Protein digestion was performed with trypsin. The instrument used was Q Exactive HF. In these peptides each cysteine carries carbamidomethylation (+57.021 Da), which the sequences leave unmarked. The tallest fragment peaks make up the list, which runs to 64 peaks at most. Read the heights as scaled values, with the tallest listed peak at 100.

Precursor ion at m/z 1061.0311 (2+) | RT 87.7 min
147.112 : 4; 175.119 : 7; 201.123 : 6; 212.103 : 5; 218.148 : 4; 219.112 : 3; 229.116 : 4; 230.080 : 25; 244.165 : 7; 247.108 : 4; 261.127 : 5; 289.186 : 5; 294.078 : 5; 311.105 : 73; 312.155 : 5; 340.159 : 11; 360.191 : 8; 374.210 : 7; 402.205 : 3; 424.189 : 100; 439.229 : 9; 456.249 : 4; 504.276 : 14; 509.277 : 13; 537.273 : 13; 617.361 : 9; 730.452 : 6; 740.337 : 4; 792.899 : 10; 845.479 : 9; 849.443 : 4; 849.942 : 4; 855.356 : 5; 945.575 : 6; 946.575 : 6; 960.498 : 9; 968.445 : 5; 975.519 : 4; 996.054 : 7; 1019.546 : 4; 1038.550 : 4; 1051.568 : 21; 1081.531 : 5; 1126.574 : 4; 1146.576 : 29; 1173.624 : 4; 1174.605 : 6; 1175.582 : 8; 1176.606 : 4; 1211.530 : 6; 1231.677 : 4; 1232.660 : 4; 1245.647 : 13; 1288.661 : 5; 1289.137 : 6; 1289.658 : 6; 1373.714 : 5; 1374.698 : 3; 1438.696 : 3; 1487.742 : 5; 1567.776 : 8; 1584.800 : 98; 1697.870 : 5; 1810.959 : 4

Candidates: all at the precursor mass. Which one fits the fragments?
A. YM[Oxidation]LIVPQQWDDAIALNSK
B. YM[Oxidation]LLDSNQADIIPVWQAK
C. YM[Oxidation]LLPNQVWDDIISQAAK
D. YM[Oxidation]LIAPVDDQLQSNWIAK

C: YM[Oxidation]LLPNQVWDDIISQAAK. Matched b and y ion counts: 10 for A, 10 for B, 20 for C and 10 for D.

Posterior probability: 90%
Explained peaks: 147.11: y1; 218.15: y2; 289.19: y3; 504.28: y5; 617.36: y6; 730.45: y7; 845.48: y8; 960.50: y9; 1146.58: y10; 1245.65: y11; 1373.71: y12; 1487.74: y13; 1584.80: y14; 792.90: y14++; 1697.87: y15; 849.44: y15++; 1810.96: y16; 311.11: b2; 424.19: b3; 537.27: b4; 201.12: y2-NH3; 1567.78: y14-NH3; 247.11: b2-CH4SO; 360.19: b3-CH4SO; 509.28: a4; 212.10: internal PN; 229.12: internal DI; 261.13: internal M[Oxidation]L; 340.16: internal PNQ; 374.21: internal M[Oxidation]LL; 439.23: internal PNQV; 740.34: internal PNQVWD; 849.94: y15++ iso1